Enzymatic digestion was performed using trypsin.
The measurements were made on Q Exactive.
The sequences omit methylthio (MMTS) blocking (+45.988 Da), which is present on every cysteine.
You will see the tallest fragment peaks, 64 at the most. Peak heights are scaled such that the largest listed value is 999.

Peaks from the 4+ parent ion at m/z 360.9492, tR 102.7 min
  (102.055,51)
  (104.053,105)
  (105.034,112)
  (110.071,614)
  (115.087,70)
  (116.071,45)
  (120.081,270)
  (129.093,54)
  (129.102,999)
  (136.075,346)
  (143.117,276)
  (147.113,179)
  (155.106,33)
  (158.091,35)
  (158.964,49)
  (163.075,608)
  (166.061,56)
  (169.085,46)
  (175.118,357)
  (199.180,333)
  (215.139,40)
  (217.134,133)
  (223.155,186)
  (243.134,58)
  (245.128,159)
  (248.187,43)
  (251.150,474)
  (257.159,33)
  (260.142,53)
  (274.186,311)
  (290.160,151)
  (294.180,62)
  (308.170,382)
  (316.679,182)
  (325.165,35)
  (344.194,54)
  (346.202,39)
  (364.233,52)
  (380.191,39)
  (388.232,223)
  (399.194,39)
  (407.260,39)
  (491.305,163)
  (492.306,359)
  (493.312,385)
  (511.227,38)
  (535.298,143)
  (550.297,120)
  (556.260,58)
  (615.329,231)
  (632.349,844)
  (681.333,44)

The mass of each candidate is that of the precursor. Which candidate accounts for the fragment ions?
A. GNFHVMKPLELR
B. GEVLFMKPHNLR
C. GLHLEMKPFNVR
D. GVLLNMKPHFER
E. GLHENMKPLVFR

GLHLEMKPFNVR, candidate C. b and y ion matches: 1 for A, 1 for B, 9 for C, 1 for D and 2 for E.

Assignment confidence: 99%
Explained peaks: E immonium 102.055, M immonium 104.053, H immonium 110.071, F immonium 120.081, a2 143.117, y1-NH3 158.091, y1 175.118, internal LE-CO 215.139, internal PF-CO 217.134, internal LH-CO 223.155, internal LE 243.134, internal PF 245.128, internal LH 251.150, y2-NH3 257.159, internal MK 260.142, y2 274.186, b3-H2O 290.160, b3 308.170, y5++ 316.679, internal LHL 364.233, internal HLE 380.191, y3 388.232, internal HLEM 511.227, y4 535.298, b5 550.297, y5-NH3 615.329, y5 632.349, b6 681.333